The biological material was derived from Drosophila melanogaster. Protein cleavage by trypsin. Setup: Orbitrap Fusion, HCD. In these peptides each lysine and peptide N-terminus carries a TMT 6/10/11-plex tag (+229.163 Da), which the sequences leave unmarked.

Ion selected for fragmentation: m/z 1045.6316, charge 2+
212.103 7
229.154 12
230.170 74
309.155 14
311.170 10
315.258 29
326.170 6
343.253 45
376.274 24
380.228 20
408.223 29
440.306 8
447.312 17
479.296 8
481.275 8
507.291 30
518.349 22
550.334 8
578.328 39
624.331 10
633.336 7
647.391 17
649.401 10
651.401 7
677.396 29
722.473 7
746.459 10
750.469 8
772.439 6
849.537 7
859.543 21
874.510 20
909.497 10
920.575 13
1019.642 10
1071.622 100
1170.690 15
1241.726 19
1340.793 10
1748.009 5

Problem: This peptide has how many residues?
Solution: The peptide has 16 residues.

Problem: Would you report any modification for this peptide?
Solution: None.

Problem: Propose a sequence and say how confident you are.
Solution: LPPNVVAVPDLVEAAK (firm, 99%)

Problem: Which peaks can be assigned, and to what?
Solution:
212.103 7 PN internal
229.154 12 ?
230.170 74 cleaved tag
309.155 14 PPN internal
311.170 10 PNV internal
315.258 29 a1
326.170 6 PDL internal
343.253 45 b1
376.274 24 y1
380.228 20 ?
408.223 29 PPNV internal
440.306 8 b2
447.312 17 y2
479.296 8 ?
481.275 8 PNVVA internal
507.291 30 PPNVV internal
518.349 22 y3
550.334 8 ?
578.328 39 PPNVVA internal
624.331 10 ?
633.336 7 ?
647.391 17 y4
649.401 10 ?
651.401 7 b4
677.396 29 ?
722.473 7 a5
746.459 10 y5
750.469 8 b5
772.439 6 ?
849.537 7 b6
859.543 21 y6
874.510 20 y15²⁺
909.497 10 ?
920.575 13 b7
1019.642 10 b8
1071.622 100 y8
1170.690 15 y9
1241.726 19 y10
1340.793 10 y11
1748.009 5 y15

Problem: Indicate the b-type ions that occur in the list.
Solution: b1, b2, b4, b5, b6, b7 and b8.

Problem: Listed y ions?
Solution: y1, y2, y3, y4, y5, y6, y8, y9, y10, y11 and y15.

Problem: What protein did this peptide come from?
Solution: Glycerol-3-phosphate dehydrogenase [NAD(+)], cytoplasmic (Gpdh1, P13706), residues 70 to 85.